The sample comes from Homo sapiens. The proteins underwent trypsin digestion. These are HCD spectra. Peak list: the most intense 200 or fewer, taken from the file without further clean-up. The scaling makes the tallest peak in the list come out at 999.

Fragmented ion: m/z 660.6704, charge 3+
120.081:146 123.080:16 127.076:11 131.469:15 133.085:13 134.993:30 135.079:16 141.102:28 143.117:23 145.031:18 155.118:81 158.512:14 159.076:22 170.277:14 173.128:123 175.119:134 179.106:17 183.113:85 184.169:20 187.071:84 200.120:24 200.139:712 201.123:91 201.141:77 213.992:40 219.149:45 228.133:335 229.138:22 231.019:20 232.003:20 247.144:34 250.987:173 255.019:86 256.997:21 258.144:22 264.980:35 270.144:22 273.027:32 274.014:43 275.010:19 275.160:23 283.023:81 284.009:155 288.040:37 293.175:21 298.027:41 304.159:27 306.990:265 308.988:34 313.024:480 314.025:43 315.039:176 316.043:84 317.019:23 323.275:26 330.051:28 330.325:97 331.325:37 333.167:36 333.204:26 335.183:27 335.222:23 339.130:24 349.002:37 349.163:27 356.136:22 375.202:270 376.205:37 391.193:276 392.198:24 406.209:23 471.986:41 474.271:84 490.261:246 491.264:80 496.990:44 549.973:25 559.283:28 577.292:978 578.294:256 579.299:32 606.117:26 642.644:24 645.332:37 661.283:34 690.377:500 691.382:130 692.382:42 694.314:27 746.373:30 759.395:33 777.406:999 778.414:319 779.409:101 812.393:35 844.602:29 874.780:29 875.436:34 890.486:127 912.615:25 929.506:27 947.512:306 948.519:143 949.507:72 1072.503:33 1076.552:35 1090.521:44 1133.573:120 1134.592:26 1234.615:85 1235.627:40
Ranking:
  NIFVNGTTGEGLSLSVSER: 99%
Precursor mass error: -3.3 ppm | Cleavages seen: 16 of 18 | From protein: N-acetylneuraminate lyase (NPL, Q9BXD5)
Identified fragments: 120.08 = imm. F, 159.08 = int GT, 173.13 = int LS-CO, 175.12 = y1+, 183.11 = int LS-H2O, 187.07 = int GE, 200.14 = a2+, 201.12 = int LS, 201.14 = a2+ 13C, 219.15 = int FV-CO, 228.13 = b2+, 229.14 = b2+ 13C, 247.14 = int FV, 258.14 = int GLS, 304.16 = y2+, 375.20 = b3+, 376.21 = b3+ 13C, 391.19 = y3+, 392.20 = y3+ 13C, 474.27 = b4+, 490.26 = y4+, 491.26 = y4+ 13C, 559.28 = y5-H2O+, 577.29 = y5+, 578.29 = y5+ 13C, 579.30 = y5+ 13C2, 645.33 = b6+, 690.38 = y6+, 691.38 = y6+ 13C, 692.38 = y6+ 13C2, 746.37 = b7+, 759.40 = y7-H2O+, 777.41 = y7+, 778.41 = y7+ 13C, 890.49 = y8+, 929.51 = y9-H2O+, 947.51 = y9+, 948.52 = y9+ 13C, 1072.50 = b11-H2O+, 1076.55 = y10+, 1090.52 = b11+, 1133.57 = y11+, 1234.62 = y12+, 1235.63 = y12+ 13C